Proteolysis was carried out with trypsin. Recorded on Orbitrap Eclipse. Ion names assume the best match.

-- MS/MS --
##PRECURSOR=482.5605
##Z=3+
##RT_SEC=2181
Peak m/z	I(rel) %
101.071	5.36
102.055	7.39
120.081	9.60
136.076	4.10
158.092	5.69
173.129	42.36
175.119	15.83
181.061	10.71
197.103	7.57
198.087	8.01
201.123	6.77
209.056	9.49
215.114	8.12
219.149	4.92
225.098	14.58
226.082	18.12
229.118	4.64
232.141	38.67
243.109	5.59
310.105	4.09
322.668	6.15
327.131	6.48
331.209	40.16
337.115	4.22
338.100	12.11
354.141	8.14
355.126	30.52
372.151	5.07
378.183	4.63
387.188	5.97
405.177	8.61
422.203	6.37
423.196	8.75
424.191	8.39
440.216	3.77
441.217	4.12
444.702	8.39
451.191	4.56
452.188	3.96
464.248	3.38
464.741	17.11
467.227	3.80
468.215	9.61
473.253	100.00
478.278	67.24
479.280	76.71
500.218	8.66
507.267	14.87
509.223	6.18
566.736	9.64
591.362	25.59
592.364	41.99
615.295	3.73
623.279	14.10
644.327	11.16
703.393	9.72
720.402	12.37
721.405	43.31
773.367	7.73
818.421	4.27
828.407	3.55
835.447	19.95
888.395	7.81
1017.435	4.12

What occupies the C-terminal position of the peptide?
Arginine, written R.

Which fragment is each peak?
175.119: y1 | 507.267: y4 | 644.327: y5 | 322.668: y5²⁺ | 773.367: y6 | 387.188: y6²⁺ | 888.395: y7 | 444.702: y7²⁺ | 1017.435: y8 | 509.223: y8²⁺ | 566.736: y9²⁺ | 623.279: y10²⁺ | 201.123: b2 | 158.092: y1-NH3 | 378.183: y6-H2O²⁺ | 500.218: y8-H2O²⁺ | 173.129: a2 | 101.071: imm Q | 102.055: imm E | 120.081: imm F

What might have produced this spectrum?
TVLDEN(+0.98)EHGFQR, 99%